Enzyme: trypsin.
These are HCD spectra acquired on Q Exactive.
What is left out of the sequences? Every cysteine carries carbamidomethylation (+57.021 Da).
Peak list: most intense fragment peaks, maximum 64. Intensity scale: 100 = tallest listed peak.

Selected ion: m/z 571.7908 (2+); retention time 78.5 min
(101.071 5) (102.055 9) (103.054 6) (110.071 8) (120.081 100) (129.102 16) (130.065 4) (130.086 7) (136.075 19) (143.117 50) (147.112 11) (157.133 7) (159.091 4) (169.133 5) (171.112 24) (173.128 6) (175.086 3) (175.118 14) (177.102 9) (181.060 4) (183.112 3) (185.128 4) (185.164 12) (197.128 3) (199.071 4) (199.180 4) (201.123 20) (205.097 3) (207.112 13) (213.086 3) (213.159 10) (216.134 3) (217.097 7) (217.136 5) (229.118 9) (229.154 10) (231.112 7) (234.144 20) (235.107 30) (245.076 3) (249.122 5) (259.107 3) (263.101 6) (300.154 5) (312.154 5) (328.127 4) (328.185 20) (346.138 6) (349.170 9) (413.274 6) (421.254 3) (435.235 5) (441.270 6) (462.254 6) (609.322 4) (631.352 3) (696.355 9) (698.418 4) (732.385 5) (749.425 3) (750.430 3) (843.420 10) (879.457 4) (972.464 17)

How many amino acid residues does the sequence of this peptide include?
A total of 10 residues.

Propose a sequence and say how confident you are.
AVEFSFLDSK, confident, 99%

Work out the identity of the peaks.
147.112: y1, 234.144: y2, 349.170: y3, 462.254: y4, 609.322: y5, 696.355: y6, 843.420: y7, 972.464: y8, 171.112: b2, 300.154: b3, 129.102: y1-H2O, 130.086: y1-NH3, 216.134: y2-H2O, 143.117: a2, 201.123: int VE-CO, 207.112: int FS-CO, 217.097: int FS-H2O, 229.118: int VE, 235.107: int FS, 102.055: Imm-E, 120.081: Imm-F

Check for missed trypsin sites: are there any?
There are none.

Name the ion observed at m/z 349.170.
That's y3 at m/z 349.170, in other words the last 3 residues (DSK), charge 1+.

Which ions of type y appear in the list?
y1, y2, y3, y4, y5, y6, y7 and y8.

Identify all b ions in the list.
b2 and b3.